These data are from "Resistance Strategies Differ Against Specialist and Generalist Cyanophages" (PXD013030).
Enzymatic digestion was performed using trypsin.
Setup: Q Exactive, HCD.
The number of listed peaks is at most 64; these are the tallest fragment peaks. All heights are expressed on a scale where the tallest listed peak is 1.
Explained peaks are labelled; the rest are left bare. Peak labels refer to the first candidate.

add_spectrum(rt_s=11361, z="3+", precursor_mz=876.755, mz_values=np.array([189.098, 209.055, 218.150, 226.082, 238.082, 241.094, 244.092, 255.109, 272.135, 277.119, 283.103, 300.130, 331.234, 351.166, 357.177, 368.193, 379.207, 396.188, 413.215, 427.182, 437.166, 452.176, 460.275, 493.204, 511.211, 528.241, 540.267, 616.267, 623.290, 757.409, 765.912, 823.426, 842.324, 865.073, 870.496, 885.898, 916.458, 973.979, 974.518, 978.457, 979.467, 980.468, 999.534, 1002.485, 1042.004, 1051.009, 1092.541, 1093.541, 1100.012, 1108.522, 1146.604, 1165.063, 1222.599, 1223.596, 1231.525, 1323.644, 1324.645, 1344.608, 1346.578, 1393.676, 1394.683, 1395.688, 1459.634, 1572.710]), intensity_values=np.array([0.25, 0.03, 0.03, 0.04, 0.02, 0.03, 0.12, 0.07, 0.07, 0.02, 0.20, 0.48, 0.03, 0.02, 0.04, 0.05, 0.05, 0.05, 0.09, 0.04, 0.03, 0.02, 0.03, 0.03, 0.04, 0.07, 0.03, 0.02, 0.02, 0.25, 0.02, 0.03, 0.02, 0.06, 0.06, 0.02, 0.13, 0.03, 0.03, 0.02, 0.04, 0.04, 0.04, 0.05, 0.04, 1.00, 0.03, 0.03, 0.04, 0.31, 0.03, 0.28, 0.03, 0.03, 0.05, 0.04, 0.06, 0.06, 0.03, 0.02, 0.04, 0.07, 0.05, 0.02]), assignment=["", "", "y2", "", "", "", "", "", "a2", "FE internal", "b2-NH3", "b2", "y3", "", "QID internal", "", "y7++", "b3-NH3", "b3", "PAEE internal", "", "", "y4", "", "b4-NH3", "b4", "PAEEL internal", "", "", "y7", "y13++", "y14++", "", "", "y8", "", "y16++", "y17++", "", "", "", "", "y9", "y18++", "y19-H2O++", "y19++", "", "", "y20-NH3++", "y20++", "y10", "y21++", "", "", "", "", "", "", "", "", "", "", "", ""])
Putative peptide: [Carbamidomethyl]-NQIDPGDGEDRDLFELPAEELAK
Confidence in the match: 35%
Measured neutral mass: 2627.243 Da